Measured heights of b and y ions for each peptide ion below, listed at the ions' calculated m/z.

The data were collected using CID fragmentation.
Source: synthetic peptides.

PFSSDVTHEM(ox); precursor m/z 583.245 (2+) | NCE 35
(166.053; 2) y1+ | (245.128; 29) b2+ | (295.096; 14) y2+ | (332.160; 10) b3+ | (419.193; 3) b4+ | (432.155; 14) y3+
(436.201; 8) b8++ | (500.722; 22) b9++ | (533.202; 32) y4+ | (534.219; 25) b5+ | (632.271; 20) y5+ | (633.288; 12) b6+
(734.336; 3) b7+ | (747.298; 12) y6+ | (834.330; 17) y7+ | (871.394; 25) b8+ | (921.362; 100) y8+ | (1000.437; 10) b9+
(1068.430; 12) y9+

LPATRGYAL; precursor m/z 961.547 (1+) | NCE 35
(383.229; 3) b4+ | (539.330; 20) b5+ | (579.325; 8) y5+ | (596.352; 7) b6+ | (680.373; 12) y6+ | (751.410; 8) y7+
(759.415; 9) b7+ | (830.452; 25) b8+ | (848.462; 100) y8+

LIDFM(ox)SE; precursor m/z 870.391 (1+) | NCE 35
(342.202; 8) b3+ | (382.128; 37) y3+ | (489.271; 17) b4+ | (529.196; 25) y4+ | (636.306; 100) b5+ | (644.223; 38) y5+
(723.338; 62) b6+ | (757.307; 13) y6+

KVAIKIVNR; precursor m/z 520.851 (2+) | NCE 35
(175.119; 12) y1+ | (228.171; 6) b2+ | (270.697; 3) b5++ | (289.162; 5) y2+ | (299.208; 6) b3+ | (315.208; 10) y5++
(371.750; 6) y6++ | (376.773; 1) b7++ | (388.230; 27) y3+ | (407.269; 44) y7++ | (412.292; 23) b4+ | (433.795; 6) b8++
(456.803; 100) y8++ | (501.314; 58) y4+ | (540.387; 10) b5+ | (629.409; 75) y5+ | (653.471; 6) b6+ | (742.493; 27) y6+
(752.539; 5) b7+ | (813.531; 74) y7+ | (866.582; 9) b8+ | (912.599; 14) y8+

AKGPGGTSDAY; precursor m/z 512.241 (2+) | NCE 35
(182.081; 47) y1+ | (200.139; 12) b2+ | (253.118; 16) y2+ | (257.161; 1) b3+ | (354.214; 1) b4+ | (368.145; 4) y3+
(386.185; 3) b9++ | (411.235; 8) b5+ | (421.704; 22) b10++ | (455.177; 5) y4+ | (468.257; 8) b6+ | (476.722; 3) y10++
(556.225; 4) y5+ | (569.304; 9) b7+ | (613.246; 5) y6+ | (656.336; 5) b8+ | (670.268; 2) y7+ | (767.321; 6) y8+
(771.363; 25) b9+ | (824.342; 49) y9+ | (842.400; 100) b10+

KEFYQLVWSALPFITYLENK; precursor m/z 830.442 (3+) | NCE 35
(261.156; 4) y2+ | (284.642; 2) b4++ | (390.198; 4) y3+ | (405.213; 3) b3+ | (454.747; 2) b7++ | (503.282; 10) y4+
(514.277; 2) y8++ | (547.787; 2) b8++ | (562.803; 48) y9++ | (568.277; 27) b4+ | (591.303; 3) b9++ | (619.345; 14) y10++
(626.822; 11) b10++ | (654.864; 2) y11++ | (666.346; 14) y5+ | (683.364; 49) b11++ | (696.335; 6) b5+ | (698.380; 3) y12++
(731.890; 7) b12++ | (767.393; 19) y6+ | (791.419; 9) y13++ | (805.424; 9) b13++ | (809.419; 17) b6+ | (840.953; 2) y14++
(861.966; 4) b14++ | (880.477; 8) y7+ | (897.495; 2) y15++ | (908.488; 13) b7+ | (912.490; 11) b15++ | (961.525; 2) y16++
(994.022; 3) b16++ | (1027.546; 5) y8+ | (1050.564; 13) b17++ | (1094.567; 34) b8+ | (1115.085; 5) b18++ | (1116.591; 8) y18++
(1124.599; 100) y9+ | (1172.107; 3) b19++ | (1181.112; 28) y19++ | (1181.599; 2) b9+ | (1237.683; 11) y10+ | (1252.636; 12) b10+
(1308.720; 3) y11+ | (1365.720; 17) b11+ | (1395.752; 2) y12+